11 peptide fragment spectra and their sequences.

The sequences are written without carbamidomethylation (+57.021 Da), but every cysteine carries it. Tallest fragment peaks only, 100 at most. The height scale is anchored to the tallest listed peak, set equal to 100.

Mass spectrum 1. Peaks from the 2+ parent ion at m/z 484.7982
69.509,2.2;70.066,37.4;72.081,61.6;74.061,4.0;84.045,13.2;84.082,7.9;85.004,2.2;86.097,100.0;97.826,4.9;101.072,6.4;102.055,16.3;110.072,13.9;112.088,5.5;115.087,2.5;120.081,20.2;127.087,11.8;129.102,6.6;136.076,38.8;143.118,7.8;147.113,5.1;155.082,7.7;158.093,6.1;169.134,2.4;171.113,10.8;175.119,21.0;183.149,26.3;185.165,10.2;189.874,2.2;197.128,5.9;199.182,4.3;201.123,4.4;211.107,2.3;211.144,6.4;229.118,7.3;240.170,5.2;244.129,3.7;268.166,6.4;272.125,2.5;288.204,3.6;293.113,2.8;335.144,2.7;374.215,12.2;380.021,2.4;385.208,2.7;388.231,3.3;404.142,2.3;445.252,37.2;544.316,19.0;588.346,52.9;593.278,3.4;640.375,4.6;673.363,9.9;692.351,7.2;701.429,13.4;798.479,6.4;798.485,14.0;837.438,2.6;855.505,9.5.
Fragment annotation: 70.066 is imm. P; 72.081 is imm. V; 86.097 is imm. L/I; 112.088 is imm. R-NH3; 127.087 is internal GP-CO; 143.118 is a2; 155.082 is internal GP; 158.093 is y1-NH3; 171.113 is b2; 175.119 is y1; 183.149 is internal PI-CO; 201.123 is internal IS; 211.144 is internal PI; 240.170 is a3; 268.166 is b3; 388.231 is y3; 588.346 is y5; 701.429 is y6; 798.485 is y7; 855.505 is y8
Peptide call: LGPISLVNR
Probability: 0.99
Bond coverage: 6 of 8
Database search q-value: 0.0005
From protein: Glycerol-3-phosphate regulon repressor (glpR, Q51391)
Organism: Pseudomonas aeruginosa

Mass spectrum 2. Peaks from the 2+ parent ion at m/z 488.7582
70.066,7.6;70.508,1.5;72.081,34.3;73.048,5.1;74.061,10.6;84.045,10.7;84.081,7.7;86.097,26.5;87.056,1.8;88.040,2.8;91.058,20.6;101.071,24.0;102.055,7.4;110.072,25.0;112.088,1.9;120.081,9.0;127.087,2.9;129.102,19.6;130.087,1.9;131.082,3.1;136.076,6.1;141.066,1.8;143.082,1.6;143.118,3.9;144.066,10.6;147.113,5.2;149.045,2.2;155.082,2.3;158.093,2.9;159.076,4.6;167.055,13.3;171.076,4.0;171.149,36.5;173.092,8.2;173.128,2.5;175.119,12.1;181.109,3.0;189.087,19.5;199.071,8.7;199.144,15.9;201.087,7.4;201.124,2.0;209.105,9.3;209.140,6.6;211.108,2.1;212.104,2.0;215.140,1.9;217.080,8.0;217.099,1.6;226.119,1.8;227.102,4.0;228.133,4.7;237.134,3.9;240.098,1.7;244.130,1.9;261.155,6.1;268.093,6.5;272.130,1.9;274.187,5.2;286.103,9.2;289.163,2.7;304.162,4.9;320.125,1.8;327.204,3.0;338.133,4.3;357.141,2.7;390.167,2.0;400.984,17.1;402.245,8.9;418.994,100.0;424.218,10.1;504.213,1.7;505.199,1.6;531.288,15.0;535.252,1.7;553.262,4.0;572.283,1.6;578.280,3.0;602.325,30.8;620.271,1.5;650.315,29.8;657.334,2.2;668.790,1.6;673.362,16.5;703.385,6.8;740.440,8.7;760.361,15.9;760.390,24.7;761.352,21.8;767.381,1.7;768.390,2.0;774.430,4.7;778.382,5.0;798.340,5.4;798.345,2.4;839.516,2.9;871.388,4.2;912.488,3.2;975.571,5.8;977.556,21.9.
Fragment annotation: 70.066 is imm. P; 72.081 is imm. V; 84.045 is imm. E-H2O; 84.081 is imm. K-NH3; 87.056 is imm. N; 101.071 is imm. Q; 102.055 is imm. E; 129.102 is y1-H2O; 130.087 is y1-NH3; 136.076 is imm. Y; 147.113 is y1; 171.149 is a2; 199.144 is b2; 244.130 is y2-NH3; 261.155 is y2; 327.204 is b3; 390.167 is internal PEY; 424.218 is y3; 504.213 is internal PEYN; 535.252 is y4-H2O; 553.262 is y4; 650.315 is y5; 760.361 is y6-H2O; 761.352 is y6-NH3; 778.382 is y6
Peptide call: VVQPEYNK
Probability: 0.99
Bond coverage: 6 of 7
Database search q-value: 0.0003
From protein: Nitrite reductase (nirS, P24474)
Organism: Pseudomonas aeruginosa

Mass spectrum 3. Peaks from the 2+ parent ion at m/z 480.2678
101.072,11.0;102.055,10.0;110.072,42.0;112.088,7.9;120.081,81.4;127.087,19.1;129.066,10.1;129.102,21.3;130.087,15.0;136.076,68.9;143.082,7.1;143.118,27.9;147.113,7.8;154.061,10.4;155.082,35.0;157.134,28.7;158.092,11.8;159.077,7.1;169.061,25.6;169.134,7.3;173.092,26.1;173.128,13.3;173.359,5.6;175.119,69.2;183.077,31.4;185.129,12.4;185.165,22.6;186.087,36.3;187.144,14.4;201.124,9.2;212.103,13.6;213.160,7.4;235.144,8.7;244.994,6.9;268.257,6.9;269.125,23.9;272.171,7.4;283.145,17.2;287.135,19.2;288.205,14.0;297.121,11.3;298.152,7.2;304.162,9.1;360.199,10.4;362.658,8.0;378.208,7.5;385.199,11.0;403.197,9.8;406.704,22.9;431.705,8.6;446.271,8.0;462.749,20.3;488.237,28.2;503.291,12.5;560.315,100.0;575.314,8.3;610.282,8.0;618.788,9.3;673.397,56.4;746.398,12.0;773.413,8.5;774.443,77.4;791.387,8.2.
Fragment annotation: 101.072 is imm. Q; 112.088 is imm. R-NH3; 158.092 is a2; 169.061 is b2-NH3; 175.119 is y1; 186.087 is b2; 269.125 is b3-H2O; 287.135 is b3; 288.205 is y2; 503.291 is y4; 560.315 is y5; 673.397 is y6; 774.443 is y7
Peptide call: GQTLGSQLR
Probability: 0.99
Bond coverage: 6 of 8
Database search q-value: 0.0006

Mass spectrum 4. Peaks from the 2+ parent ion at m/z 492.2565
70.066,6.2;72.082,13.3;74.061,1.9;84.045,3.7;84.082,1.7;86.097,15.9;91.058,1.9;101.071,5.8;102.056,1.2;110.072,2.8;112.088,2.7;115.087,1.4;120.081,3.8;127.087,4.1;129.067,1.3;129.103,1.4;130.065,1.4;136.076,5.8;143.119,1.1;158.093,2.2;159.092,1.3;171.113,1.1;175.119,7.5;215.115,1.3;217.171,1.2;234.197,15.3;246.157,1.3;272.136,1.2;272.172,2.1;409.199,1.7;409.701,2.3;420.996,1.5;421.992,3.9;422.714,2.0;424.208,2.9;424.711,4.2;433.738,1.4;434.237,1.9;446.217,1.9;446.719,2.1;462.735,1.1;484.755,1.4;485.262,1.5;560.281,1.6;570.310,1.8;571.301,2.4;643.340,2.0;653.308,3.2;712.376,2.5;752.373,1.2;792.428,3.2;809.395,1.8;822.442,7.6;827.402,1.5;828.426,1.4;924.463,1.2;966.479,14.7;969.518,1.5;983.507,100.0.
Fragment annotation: 72.082 is imm. V; 112.088 is imm. R-NH3; 120.081 is imm. F; 158.093 is y1-NH3; 175.119 is y1; 215.115 is y2-NH3; 272.136 is b2; 653.308 is b5; 712.376 is y6; 752.373 is b6; 809.395 is b7; 827.402 is y7; 983.507 is precursor
Peptide call: RDFSFVGR
Probability: 0.90
Bond coverage: 5 of 7
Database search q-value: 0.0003
From protein: Aspartate aminotransferase (aspC, P72173)
Organism: Pseudomonas aeruginosa

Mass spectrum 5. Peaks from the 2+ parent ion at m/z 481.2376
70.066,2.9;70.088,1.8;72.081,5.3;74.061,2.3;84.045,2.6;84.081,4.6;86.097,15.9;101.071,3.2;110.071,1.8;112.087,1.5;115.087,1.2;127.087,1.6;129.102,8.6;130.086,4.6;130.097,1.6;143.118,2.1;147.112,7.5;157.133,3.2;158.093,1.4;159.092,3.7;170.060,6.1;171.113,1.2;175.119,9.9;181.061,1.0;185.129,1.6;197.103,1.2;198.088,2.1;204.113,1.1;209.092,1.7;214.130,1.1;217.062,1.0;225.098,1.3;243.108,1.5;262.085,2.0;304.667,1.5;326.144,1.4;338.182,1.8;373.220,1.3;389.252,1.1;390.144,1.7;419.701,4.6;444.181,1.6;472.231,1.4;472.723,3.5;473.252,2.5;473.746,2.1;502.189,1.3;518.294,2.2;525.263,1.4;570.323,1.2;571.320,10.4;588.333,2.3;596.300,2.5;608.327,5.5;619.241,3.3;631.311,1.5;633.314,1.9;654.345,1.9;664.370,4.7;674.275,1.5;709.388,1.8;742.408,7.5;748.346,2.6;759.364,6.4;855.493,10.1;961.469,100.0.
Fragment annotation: 74.061 is imm. T; 84.045 is imm. E-H2O; 86.097 is imm. L/I; 112.087 is imm. R-NH3; 158.093 is y1-NH3; 175.119 is y1; 197.103 is b2-NH3; 214.130 is b2; 389.252 is y3; 444.181 is b4; 472.231 is precursor-H2O²⁺; 472.723 is precursor-NH3²⁺; 518.294 is y4; 633.314 is y5; 674.275 is b6; 748.346 is y6; 961.469 is precursor
Peptide call: GRDDETLR
Probability: 0.90
Bond coverage: 6 of 7
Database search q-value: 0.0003

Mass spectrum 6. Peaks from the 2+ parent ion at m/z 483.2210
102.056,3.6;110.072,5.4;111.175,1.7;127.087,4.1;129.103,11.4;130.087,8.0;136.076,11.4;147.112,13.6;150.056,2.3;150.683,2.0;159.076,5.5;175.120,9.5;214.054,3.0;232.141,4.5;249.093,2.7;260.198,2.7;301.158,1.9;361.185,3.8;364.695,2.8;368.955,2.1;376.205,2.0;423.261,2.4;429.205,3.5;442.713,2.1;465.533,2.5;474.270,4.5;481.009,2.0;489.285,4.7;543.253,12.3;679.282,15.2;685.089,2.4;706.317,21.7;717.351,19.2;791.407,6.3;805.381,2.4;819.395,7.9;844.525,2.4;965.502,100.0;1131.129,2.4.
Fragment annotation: 102.056 is imm. E; 175.120 is y1; 232.141 is y2; 249.093 is b2; 361.185 is y3; 474.270 is y4; 717.351 is y6
Peptide call: TM[Oxidation]NELEGR
Probability: 0.90
Bond coverage: 5 of 7
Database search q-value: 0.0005
From protein: 4-hydroxy-3-methylbut-2-en-1-yl diphosphate synthase (flavodoxin) (ispG, Q9HXJ4)
Organism: Pseudomonas aeruginosa

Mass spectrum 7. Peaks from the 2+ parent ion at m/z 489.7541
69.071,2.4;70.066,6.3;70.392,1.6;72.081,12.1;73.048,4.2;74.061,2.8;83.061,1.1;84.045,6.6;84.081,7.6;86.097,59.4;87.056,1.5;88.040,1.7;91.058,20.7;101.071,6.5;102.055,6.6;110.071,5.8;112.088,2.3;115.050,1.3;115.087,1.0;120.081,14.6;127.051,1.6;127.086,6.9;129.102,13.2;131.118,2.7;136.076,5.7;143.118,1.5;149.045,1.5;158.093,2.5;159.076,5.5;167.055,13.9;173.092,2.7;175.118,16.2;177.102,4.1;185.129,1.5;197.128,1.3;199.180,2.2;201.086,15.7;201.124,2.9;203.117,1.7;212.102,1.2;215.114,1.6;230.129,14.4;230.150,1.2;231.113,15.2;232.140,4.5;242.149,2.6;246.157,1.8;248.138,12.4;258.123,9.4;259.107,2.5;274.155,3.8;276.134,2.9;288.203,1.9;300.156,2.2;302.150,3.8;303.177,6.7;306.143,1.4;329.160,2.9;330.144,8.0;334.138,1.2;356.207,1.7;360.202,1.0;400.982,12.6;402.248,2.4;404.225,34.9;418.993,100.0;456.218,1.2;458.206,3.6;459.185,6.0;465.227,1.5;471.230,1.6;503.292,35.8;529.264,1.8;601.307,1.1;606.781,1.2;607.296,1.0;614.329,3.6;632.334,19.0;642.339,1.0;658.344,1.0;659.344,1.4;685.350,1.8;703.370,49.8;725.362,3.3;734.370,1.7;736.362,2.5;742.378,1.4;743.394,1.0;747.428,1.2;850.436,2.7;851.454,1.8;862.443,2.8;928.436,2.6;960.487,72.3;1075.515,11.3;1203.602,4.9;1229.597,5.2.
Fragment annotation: 72.081 is imm. V; 74.061 is imm. T; 84.045 is imm. E-H2O; 101.071 is a1; 102.055 is imm. E; 112.088 is imm. R-NH3; 120.081 is imm. F; 158.093 is y1-NH3; 175.118 is y1; 215.114 is y2-NH3; 232.140 is y2; 248.138 is a2; 258.123 is b2-H2O; 259.107 is b2-NH3; 276.134 is b2; 300.156 is internal AEV; 303.177 is y3; 329.160 is b3-H2O; 330.144 is b3-NH3; 404.225 is y4; 458.206 is b4-H2O; 459.185 is b4-NH3; 503.292 is y5; 614.329 is y6-H2O; 632.334 is y6; 703.370 is y7; 850.436 is y8
Peptide call: QFAEVTAGR
Probability: 0.99
Bond coverage: 8 of 8
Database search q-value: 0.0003

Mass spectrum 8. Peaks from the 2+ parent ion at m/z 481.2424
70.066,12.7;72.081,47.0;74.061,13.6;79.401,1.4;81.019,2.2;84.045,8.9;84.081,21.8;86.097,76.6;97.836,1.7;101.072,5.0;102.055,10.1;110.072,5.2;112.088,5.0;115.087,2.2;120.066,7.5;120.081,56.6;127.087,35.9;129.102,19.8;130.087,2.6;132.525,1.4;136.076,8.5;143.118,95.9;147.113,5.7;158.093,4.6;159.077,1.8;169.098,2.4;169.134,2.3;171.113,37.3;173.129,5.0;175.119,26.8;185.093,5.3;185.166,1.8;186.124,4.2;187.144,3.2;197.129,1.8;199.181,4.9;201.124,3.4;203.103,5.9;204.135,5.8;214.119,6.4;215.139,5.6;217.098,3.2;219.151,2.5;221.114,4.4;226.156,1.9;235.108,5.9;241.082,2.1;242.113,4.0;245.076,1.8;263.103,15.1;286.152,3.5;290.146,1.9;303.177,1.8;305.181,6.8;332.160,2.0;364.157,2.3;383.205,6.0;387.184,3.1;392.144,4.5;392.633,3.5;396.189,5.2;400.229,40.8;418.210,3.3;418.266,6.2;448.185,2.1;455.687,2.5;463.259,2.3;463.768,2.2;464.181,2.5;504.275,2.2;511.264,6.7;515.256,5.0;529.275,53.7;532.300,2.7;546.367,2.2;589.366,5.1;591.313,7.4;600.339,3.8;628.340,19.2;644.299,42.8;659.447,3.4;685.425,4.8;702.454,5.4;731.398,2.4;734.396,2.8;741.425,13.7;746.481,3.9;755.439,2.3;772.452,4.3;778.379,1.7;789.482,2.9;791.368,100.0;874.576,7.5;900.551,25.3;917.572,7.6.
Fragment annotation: 70.066 is imm. P; 72.081 is imm. V; 84.045 is imm. E-H2O; 101.072 is imm. Q; 102.055 is imm. E; 112.088 is imm. R-NH3; 120.081 is imm. F; 143.118 is a2; 158.093 is y1-NH3; 171.113 is b2; 175.119 is y1; 235.108 is internal FD-CO; 245.076 is internal DE; 263.103 is internal FD; 286.152 is y2-NH3; 303.177 is y2; 383.205 is y3-NH3; 387.184 is y6-H2O²⁺; 392.144 is internal FDE; 396.189 is y6²⁺; 400.229 is y3; 511.264 is y4-H2O; 529.275 is y4; 644.299 is y5; 791.368 is y6
Peptide call: AVFDEPQR
Probability: 0.99
Bond coverage: 6 of 7
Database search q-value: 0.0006
From protein: tRNA-specific 2-thiouridylase MnmA (mnmA, Q9I0L2)
Organism: Pseudomonas aeruginosa

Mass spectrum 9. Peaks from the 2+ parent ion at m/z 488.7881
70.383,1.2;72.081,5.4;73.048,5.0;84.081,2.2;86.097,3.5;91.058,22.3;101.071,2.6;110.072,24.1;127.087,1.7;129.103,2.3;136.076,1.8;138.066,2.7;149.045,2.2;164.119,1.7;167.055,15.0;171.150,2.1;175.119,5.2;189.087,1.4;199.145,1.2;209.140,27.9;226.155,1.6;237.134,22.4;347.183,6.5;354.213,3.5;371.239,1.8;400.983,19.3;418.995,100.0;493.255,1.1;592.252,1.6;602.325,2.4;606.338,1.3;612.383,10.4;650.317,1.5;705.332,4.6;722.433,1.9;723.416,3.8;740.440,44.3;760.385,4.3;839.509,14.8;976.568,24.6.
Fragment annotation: 72.081 is imm. V; 86.097 is imm. L/I; 101.071 is imm. Q; 110.072 is imm. H; 175.119 is y1; 209.140 is a2; 237.134 is b2; 347.183 is b3-H2O; 354.213 is y3-NH3; 371.239 is y3; 493.255 is b5; 606.338 is b6; 612.383 is y6; 723.416 is y7-NH3; 740.440 is y7; 839.509 is y8; 976.568 is precursor
Peptide call: HVQGALPVR
Probability: 0.99
Bond coverage: 6 of 8
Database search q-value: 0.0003

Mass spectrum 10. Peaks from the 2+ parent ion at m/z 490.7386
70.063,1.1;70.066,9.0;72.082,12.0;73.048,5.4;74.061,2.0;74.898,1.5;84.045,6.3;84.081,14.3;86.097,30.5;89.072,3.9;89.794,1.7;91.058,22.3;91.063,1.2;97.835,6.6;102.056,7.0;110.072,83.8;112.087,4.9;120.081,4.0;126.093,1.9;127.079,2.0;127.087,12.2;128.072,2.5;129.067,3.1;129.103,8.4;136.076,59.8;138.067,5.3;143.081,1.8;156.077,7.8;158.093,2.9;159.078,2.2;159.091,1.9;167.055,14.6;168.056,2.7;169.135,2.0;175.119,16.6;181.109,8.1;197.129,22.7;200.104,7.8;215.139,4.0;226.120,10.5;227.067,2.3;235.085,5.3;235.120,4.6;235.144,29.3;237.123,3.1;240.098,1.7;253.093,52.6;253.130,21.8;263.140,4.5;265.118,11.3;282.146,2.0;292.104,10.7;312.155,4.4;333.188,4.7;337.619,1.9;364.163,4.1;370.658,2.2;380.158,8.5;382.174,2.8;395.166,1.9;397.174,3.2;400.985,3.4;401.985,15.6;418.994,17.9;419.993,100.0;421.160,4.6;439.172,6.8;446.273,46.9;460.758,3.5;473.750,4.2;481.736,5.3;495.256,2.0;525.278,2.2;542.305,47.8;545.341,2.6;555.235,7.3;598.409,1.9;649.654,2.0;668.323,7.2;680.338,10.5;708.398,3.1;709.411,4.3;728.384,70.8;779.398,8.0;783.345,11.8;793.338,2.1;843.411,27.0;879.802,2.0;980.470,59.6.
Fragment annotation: 70.066 is imm. P; 72.082 is imm. V; 110.072 is imm. H; 112.087 is imm. R-NH3; 158.093 is y1-NH3; 159.091 is imm. W; 175.119 is y1; 235.085 is b2-H2O; 253.093 is b2; 263.140 is y5-NH3²⁺; 395.166 is b7-NH3²⁺; 421.160 is b3-H2O; 439.172 is b3; 481.736 is precursor-H2O²⁺; 525.278 is y5-NH3; 542.305 is y5; 728.384 is y6; 843.411 is y7; 980.470 is precursor
Peptide call: HDWPGNVR
Probability: 0.98
Bond coverage: 4 of 7
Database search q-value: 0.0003

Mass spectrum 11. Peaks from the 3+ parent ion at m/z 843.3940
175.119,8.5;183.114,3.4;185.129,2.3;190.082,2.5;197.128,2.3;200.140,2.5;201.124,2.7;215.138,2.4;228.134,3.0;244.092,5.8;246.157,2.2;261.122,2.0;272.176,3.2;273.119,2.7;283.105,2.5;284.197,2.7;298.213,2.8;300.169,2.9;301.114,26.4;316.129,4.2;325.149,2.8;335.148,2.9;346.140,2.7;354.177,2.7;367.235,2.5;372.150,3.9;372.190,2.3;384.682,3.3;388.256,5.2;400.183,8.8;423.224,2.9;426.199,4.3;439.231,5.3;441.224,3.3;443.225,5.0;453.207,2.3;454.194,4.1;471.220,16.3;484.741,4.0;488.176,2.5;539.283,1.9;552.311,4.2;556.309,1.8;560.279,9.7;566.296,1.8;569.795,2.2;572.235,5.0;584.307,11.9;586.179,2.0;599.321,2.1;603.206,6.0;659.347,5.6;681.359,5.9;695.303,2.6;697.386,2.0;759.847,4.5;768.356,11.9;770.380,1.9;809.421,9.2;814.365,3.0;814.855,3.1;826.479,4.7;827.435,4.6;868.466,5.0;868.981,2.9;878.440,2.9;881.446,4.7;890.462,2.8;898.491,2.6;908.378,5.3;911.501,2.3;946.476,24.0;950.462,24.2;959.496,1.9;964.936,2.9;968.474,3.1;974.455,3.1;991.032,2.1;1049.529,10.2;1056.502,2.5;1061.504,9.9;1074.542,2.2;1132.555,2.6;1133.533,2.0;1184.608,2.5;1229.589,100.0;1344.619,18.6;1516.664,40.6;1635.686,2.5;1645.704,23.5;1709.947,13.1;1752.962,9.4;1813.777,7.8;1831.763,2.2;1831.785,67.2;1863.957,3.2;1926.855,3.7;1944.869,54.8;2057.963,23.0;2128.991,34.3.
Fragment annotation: 175.119 is y1; 185.129 is internal AI; 197.128 is internal IT-H2O; 200.140 is internal QV-CO; 215.138 is internal IT; 228.134 is internal QV; 244.092 is internal DQ; 272.176 is internal IW-CO; 273.119 is a3; 283.105 is b3-H2O; 284.197 is internal VAI; 298.213 is internal AII; 300.169 is internal IW; 301.114 is b3; 316.129 is internal WE; 372.190 is a4; 400.183 is b4; 439.231 is y3; 443.225 is a5; 453.207 is b5-H2O; 454.194 is b5-NH3; 471.220 is b5; 488.176 is internal WEGD; 552.311 is y4; 556.309 is a6; 566.296 is b6-H2O; 584.307 is b6; 681.359 is y5; 697.386 is b7; 809.421 is y6; 814.365 is y14-H2O²⁺; 814.855 is y14-NH3²⁺; 946.476 is y7; 1056.502 is y18-NH3²⁺; 1061.504 is y8; 1229.589 is y10; 1344.619 is y11; 1516.664 is y13; 1645.704 is y14; 1813.777 is y15-H2O; 1831.785 is y15; 1926.855 is y16-H2O; 1944.869 is y16; 2057.963 is y17; 2128.991 is y18
Peptide call: GDQVAIIWEGDDPADHQEITYR
Probability: 0.99
Bond coverage: 16 of 21
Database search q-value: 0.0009
From protein: Acetyl-coenzyme A synthetase 1 (acsA1, Q9I558)
Organism: Pseudomonas aeruginosa

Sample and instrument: Source organism: Pseudomonas aeruginosa BWHPSA046. Digestion protease: trypsin. Which instrument? Q Exactive Plus. Peaks come from MaxQuant's processed lists, in which most multiply charged fragments are given as 1+.